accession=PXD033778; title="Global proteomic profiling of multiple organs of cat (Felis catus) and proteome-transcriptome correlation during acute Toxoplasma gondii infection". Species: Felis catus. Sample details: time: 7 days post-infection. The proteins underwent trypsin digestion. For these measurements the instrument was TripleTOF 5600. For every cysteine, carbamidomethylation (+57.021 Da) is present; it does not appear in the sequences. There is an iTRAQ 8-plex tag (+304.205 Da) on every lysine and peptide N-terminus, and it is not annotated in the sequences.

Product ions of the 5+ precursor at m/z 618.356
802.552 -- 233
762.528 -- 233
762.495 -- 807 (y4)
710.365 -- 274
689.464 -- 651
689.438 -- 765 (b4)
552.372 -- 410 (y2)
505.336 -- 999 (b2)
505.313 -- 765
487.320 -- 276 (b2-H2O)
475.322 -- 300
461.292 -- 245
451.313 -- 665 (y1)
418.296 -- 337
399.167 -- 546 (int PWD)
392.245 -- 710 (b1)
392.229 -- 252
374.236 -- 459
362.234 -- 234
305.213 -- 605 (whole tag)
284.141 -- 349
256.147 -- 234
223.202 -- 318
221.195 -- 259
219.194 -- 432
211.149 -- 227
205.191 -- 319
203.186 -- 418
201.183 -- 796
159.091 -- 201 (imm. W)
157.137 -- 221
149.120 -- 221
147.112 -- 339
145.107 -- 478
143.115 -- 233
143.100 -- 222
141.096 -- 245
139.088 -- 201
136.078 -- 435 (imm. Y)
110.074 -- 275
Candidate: SILALVDGQPWDMYKPLTK
Match confidence: highly likely
Could also be: -
Calculated monoisotopic mass: 3086.7606 Da
Intensity explained: 40%
Bonds covered: 6 of 18
Neutral mass: 3086.744 Da
Order not fixed by the main ion series: L3-A4, L5-K15, P16-L17